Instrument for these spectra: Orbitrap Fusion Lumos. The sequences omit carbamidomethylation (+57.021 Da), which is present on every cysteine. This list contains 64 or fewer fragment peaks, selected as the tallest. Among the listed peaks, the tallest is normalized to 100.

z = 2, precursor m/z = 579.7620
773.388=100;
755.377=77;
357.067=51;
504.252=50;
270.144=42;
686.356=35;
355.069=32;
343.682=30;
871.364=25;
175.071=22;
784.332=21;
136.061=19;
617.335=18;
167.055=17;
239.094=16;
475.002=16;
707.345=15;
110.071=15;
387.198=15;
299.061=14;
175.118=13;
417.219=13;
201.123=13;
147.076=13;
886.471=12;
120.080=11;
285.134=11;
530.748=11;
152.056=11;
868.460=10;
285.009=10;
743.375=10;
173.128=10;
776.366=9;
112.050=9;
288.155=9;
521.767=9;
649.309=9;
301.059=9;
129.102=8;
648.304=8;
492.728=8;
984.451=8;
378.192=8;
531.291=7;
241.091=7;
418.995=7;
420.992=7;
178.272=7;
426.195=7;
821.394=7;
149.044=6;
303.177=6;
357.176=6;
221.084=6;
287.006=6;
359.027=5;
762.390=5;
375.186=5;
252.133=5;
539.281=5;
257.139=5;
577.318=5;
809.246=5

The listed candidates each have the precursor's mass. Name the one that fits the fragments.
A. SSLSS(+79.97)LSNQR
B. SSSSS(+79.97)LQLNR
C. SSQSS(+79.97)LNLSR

A
Count of matched b and y ions: 12 for A, 4 for B and 4 for C.

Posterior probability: 99%
Fragment ions:
175.118	y1
303.177	y2
417.219	y3
504.252	y4
617.335	y5
784.332	y6
871.364	y7
984.451	y8
492.728	y8++
175.071	b2
288.155	b3
375.186	b4
686.356	y6-H3PO4
343.682	y6-H3PO4++
773.388	y7-H3PO4
387.198	y7-H3PO4++
886.471	y8-H3PO4
270.144	b3-H2O
357.176	b4-H2O
147.076	a2
173.128	int. SL-CO
201.123	int. SL